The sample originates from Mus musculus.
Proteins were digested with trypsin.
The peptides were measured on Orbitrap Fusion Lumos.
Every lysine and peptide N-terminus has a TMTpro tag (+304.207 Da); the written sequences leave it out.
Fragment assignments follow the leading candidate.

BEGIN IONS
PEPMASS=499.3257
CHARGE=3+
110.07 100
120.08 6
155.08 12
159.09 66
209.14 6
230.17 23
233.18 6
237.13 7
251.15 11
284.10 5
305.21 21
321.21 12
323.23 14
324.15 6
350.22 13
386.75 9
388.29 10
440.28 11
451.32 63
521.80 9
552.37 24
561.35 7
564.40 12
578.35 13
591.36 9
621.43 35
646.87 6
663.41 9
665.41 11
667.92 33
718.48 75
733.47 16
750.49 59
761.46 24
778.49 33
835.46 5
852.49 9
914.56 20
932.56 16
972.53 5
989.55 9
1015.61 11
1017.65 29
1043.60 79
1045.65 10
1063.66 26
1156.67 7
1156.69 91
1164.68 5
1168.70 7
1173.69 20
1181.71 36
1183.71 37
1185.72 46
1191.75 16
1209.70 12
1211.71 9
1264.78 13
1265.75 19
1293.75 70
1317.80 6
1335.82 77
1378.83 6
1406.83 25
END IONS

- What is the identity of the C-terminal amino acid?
  Lysine, symbol K.

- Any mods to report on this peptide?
  No, none.

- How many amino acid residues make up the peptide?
  Peptide length = 8 residues.

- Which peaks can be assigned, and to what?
  m/z 451.32: y1 +K
m/z 564.40: y2 +L
m/z 621.43: y3 +G
m/z 718.48: y4 +P
m/z 665.41: b3 +RFG
m/z 778.49: b4 +I
m/z 932.56: b6 +PG
m/z 1045.65: b7 +L
m/z 591.36: b2-NH3
m/z 761.46: b4-NH3
m/z 914.56: b6-H2O
m/z 750.49: a4
m/z 1017.65: a7
m/z 120.08: imm(F)
m/z 305.21: tag ion

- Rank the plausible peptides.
  RFGIPGLK (prob. 99%)

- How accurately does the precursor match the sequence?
  +1.4 ppm, based on a calculated m/z of 499.3250.

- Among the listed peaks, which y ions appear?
  y1, y2, y3 and y4.

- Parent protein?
  4-hydroxy-2-oxoglutarate aldolase, mitochondrial (Hoga1, Q9DCU9), residues 276 to 283.